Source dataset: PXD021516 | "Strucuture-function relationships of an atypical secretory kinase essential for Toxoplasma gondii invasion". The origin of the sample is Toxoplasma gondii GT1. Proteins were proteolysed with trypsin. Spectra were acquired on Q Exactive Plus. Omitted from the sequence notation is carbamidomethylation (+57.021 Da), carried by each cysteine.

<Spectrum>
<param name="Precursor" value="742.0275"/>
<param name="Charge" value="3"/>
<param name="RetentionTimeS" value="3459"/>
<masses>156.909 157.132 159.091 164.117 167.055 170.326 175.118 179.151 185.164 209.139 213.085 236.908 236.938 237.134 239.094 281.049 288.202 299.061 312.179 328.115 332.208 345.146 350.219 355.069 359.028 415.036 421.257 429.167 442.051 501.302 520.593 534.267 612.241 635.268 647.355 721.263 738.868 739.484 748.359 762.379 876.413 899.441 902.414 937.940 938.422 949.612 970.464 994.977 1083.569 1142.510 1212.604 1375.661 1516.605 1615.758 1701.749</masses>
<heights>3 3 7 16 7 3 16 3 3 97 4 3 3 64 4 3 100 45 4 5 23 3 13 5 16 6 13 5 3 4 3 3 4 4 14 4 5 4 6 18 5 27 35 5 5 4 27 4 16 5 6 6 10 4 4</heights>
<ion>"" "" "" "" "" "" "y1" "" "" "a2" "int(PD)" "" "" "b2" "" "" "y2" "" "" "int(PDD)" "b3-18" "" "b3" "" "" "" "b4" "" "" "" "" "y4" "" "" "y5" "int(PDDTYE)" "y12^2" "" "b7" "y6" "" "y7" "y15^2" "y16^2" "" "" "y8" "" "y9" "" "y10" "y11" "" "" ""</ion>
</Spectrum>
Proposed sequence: HVIAPDDTYELAHDLMDLR
Confidence: very strong, 99%
Could also be: n/a
Formula: C97H150N26O32S
Error: -1.1 ppm
Intensity explained: 71%
Backbone bonds with an ion: 14 of 18
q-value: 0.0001
Taxon: Toxoplasma gondii
Measured neutral mass: 2223.061 Da